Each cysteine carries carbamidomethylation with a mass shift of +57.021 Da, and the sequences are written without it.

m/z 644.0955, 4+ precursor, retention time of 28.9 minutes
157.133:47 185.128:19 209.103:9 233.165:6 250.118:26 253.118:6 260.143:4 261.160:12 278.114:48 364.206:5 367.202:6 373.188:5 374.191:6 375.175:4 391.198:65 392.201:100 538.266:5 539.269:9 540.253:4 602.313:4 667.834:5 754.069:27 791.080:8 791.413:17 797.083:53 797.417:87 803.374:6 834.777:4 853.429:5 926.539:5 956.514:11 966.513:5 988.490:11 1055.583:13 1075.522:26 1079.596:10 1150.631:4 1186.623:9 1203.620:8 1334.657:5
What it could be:
1. ALESTNARLALVMKSGKYCLGYK, 0.90
Modifications: only the fixed ones; Error: +0.9 ppm; Backbone bonds with an ion: 9 of 22; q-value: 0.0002; Protein match: Large ribosomal subunit protein eL30 (B5RIJ9); Precursor neutral mass: 2572.353 Da
Ions assigned: [(803.374, "y6"), (988.490, "y8"), (1075.522, "y9"), (538.266, "y9++"), (1203.620, "y10"), (602.313, "y10++"), (1334.657, "y11"), (667.834, "y11++"), (754.069, "y20+++"), (797.083, "y21+++"), (834.777, "y22+++"), (185.128, "b2"), (956.514, "b9"), (157.133, "a2"), (797.417, "y21+++ 13C")]

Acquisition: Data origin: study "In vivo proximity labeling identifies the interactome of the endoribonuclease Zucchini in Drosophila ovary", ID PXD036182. Sample origin: Drosophila melanogaster. The sample: material: ovary; extract: streptavidin-enriched biotinylated peptides. Proteolysis: trypsin. For these measurements the instrument was Orbitrap Eclipse and fragmentation was done by HCD.